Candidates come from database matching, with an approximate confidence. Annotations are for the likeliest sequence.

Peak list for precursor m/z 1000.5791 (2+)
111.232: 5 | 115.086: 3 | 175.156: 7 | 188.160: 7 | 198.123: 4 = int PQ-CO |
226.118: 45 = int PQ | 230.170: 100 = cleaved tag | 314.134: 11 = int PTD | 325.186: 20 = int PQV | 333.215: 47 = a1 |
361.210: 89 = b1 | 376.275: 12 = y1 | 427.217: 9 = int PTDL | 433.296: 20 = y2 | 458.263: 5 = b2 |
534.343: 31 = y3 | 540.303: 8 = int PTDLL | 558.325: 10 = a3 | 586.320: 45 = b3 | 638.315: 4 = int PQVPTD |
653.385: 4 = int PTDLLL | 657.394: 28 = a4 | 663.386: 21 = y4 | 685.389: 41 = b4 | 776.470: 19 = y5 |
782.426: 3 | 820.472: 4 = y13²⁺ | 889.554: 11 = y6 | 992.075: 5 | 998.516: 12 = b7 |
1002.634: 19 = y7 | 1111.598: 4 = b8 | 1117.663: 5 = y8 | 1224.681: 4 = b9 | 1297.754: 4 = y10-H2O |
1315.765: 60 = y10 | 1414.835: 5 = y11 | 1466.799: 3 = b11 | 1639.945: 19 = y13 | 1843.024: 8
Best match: (tmt)-MPQVPTDLLLETGK(tmt)
Conf.: very strong
Modifications: a TMT 6/10/11-plex tag on the N-terminus and a TMT 6/10/11-plex tag on K14; Chemical formula: C84[13C]8H156N18[15N]2O26S; Calculated mass: 1999.1429 Da; Error: +0.4 ppm; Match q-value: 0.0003; From protein: Albumin (ALB, P19121); Residues: 443-456; Residues the ladder does not order: P5-T6

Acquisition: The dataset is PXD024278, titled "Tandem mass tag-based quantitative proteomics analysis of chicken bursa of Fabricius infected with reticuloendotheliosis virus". The sample was obtained from Gallus gallus. The sample: strain: specific-pathogen-free chicken; material: bursa of Fabricius; fraction: 5. The proteins were cleaved with trypsin. Instrument: Q Exactive Plus; fragmentation: HCD.